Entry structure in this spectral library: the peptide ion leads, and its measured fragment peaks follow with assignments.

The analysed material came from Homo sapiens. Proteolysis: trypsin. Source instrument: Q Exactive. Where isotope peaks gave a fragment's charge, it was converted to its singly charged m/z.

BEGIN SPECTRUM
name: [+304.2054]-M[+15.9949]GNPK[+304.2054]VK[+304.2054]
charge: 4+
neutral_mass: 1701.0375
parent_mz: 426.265
n	MZ	int (%)	assignment
1	101.088	14
2	110.072	30
3	127.051	26
4	143.101	47
5	145.101	11
6	145.110	37
7	153.111	92
8	161.111	23
9	163.112	13
10	175.120	19
11	201.184	75
12	219.195	54
13	226.629	19
14	303.200	9
15	305.214	100	cleaved tag
16	388.248	11
17	388.291	32
18	428.275	12
19	451.320	81	y1
20	452.250	41	b1
21	461.304	45
22	502.368	21
23	509.270	12	b2
24	514.295	26
25	530.369	12
26	550.391	52	y2
27	559.314	19
28	559.318	12	b3-64
29	578.293	24
30	610.353	17
31	623.312	34	b3
32	775.538	13
33	853.496	13
34	935.645	19
35	982.695	15	y3
36	1079.746	87	y4
37	1088.677	13	b5-64
38	1152.670	16	b5
39	1230.761	15
40	1271.697	22
END SPECTRUM
Confidence: firm, 99%